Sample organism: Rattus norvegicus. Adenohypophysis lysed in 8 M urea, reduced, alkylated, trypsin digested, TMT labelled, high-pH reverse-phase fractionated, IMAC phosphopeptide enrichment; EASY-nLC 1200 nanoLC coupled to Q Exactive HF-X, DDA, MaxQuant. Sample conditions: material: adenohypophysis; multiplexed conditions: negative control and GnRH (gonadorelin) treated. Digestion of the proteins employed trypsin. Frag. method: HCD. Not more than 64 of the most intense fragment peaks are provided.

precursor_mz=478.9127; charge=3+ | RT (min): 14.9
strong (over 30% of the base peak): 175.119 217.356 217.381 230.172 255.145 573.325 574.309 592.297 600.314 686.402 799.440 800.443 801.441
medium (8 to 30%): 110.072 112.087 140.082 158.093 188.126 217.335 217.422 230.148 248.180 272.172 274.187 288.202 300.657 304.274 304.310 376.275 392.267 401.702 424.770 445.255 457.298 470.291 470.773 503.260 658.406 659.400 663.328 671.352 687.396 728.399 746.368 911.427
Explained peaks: 175.119: y1 +R | 503.260: y4 +EAQ | 600.314: y5 +P | 300.657: y5++ | 671.352: y6 +A | 592.297: b4 | 663.328: b5 +A | 158.093: y1-NH3 | 746.368: b6-H2O | 112.087: imm R-NH3 | 230.172: intact tag
Sequences that fit:
1. (tmt)-SSMGATAPEAQR [high, 99%]
Molecular formula: C55[13C]4H100N17[15N]O21S | Calculated mass: 1433.7136 Da | Matched intensity: 25% | Bonds covered: 6 of 11 | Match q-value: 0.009 | Protein match: Protrudin (Zfyve27, Q6P7B7) | Location: 378-389 | Observed mass: 1433.716 Da